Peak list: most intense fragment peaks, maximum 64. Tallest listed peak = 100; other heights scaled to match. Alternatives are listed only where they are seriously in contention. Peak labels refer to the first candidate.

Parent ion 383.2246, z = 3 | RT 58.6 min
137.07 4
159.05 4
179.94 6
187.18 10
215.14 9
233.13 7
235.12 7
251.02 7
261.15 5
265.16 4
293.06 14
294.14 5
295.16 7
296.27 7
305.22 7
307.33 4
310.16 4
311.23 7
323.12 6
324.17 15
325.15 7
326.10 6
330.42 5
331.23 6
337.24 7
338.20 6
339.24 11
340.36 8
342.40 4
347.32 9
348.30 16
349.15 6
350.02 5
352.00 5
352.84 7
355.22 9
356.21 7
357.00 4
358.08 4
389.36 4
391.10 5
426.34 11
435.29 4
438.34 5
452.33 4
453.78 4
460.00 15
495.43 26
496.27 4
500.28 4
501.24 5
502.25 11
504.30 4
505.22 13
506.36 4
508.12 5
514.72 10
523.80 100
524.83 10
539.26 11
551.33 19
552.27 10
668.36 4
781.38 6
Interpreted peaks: y3 +LAK[Label:13C(6)15N(2)] = 339.24 | y4 +S = 426.34 | y5 +L = 539.26 | y6 +E = 668.36 | y8++ +HL = 460.00 | y9++ +A = 495.43 | y10++ +G = 523.80 | b2 +TG = 159.05
Sequence: TGAHLELSLAK[Label:13C(6)15N(2)], 99%
Mods: a heavy SILAC label on K11
Formula: C44[13C]6H86N12[15N]2O16
Precursor error: +2.7 ppm
Matched intensity: 32%
Backbone bonds with an ion: 7 of 10
Protein match: Vigilin (HDLBP, Q00341)
Location: 111-121
Protein's organism: Homo sapiens

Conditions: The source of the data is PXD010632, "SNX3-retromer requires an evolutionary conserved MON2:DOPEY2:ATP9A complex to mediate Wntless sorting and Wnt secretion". The sample is from Homo sapiens. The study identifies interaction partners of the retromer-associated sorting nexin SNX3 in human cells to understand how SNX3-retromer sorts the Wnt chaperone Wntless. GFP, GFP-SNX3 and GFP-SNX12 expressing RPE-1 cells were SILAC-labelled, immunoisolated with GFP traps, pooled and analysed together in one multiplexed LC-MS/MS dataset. Sample conditions: strain: RPE-1; material: cell lysate; extract: GFP nanotrap immunoprecipitation; silac channels: GFP (light), GFP-SNX3 (medium), GFP-SNX12 (heavy). The proteins underwent trypsin digestion. Setup: LTQ Orbitrap Velos, CID. MS2 resolution: low (0.5 m/z tolerance).